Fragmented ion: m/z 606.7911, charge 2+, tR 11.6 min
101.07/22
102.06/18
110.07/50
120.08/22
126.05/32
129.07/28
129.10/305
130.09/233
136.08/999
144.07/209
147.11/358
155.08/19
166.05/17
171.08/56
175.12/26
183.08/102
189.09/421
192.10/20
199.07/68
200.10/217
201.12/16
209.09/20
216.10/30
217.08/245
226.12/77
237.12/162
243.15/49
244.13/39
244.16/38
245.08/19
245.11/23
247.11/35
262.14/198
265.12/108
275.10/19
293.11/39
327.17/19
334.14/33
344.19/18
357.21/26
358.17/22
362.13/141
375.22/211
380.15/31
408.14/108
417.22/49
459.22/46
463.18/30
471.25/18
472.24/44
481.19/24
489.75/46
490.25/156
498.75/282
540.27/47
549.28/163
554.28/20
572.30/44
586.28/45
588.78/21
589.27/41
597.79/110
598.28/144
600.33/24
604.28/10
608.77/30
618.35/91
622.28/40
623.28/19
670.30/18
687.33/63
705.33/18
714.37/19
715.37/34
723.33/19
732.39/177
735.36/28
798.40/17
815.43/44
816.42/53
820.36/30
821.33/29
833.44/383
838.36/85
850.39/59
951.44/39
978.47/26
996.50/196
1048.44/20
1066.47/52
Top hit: DTYTNKDLDK, confident
Chemical formula: C51H81N13O21
Monoisotopic mass: 1211.5670 Da
Bond coverage: 9 of 9
Protein match: Hydroxymethylglutaryl-CoA synthase, mitochondrial (HMGCS2, P54868)
Protein positions: 345-354
Neutral mass: 1211.568 Da
Fragment matches: 129.10 = y1-H2O, 130.09 = y1-NH3, 136.08 = imm. Y, 147.11 = y1, 189.09 = a2, 199.07 = b2-H2O, 216.10 = internal-TN, 217.08 = b2, 237.12 = internal-TY-CO, 243.15 = internal-NK, 244.13 = y2-H2O, 245.11 = y2-NH3, 247.11 = internal-TY-H2O, 262.14 = y2, 265.12 = internal-TY, 344.19 = internal-TNK, 357.21 = y3-H2O, 358.17 = internal-NKD, 362.13 = b3-H2O, 375.22 = y3, 380.15 = b3, 417.22 = y7^2, 459.22 = internal-TNKD, 463.18 = b4-H2O, 471.25 = internal-NKDL, 472.24 = y4-H2O, 481.19 = b4, 489.75 = y8-H2O^2, 490.25 = y4, 498.75 = y8^2, 540.27 = y9-H2O^2, 549.28 = y9^2, 597.79 = precursor-H2O^2, 598.28 = precursor-H2O^2 isotope, 600.33 = y5-H2O, 618.35 = y5, 714.37 = y6-H2O, 715.37 = y6-NH3, 723.33 = b6, 732.39 = y6, 815.43 = y7-H2O, 816.42 = y7-NH3, 821.33 = b7-NH3, 833.44 = y7, 838.36 = b7, 951.44 = b8, 996.50 = y8, 1066.47 = b9

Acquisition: organism=Homo sapiens. Note that fragmentation was by HCD.